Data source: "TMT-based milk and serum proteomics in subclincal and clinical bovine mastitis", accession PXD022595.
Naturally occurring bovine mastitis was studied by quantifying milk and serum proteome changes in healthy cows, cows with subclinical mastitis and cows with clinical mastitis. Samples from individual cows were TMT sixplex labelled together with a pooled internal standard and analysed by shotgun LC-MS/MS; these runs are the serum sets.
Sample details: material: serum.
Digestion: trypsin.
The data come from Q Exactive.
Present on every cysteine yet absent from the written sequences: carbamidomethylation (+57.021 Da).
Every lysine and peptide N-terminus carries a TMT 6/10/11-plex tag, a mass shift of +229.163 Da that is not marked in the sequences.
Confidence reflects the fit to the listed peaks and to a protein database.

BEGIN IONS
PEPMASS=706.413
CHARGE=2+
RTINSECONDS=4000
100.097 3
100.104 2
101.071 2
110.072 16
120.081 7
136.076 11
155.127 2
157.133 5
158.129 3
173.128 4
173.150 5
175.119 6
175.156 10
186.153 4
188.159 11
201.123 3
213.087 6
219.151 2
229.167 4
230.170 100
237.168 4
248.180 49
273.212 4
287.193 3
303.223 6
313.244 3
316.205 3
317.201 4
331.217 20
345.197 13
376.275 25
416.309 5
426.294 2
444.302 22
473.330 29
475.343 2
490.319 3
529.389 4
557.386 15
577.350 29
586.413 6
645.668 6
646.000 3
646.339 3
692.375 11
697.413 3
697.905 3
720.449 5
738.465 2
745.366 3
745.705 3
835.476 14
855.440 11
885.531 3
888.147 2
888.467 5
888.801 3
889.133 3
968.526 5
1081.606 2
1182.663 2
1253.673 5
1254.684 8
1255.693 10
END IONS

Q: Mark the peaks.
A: 376.275 is y1 +K | 490.319 is y2 +N | 577.350 is y3 +S | 692.375 is y4 +N[Deamidated] | 855.440 is y5 +Y | 968.526 is y6 +I | 1081.606 is y7 +L | 331.217 is b1 +T | 444.302 is b2 +L | 557.386 is b3 +I | 720.449 is b4 +Y | 835.476 is b5 +N[Deamidated] | 426.294 is b2-H2O | 303.223 is a1 | 416.309 is a2 | 529.389 is a3 | 697.413 is prec-H2O^2+ | 697.905 is prec-NH3^2+ | 136.076 is immonium Y | 230.170 is tag ion

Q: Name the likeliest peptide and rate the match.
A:
1) TLIYN[Deamidated]SNK, 0.99

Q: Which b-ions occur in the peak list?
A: b1, b2, b3, b4 and b5.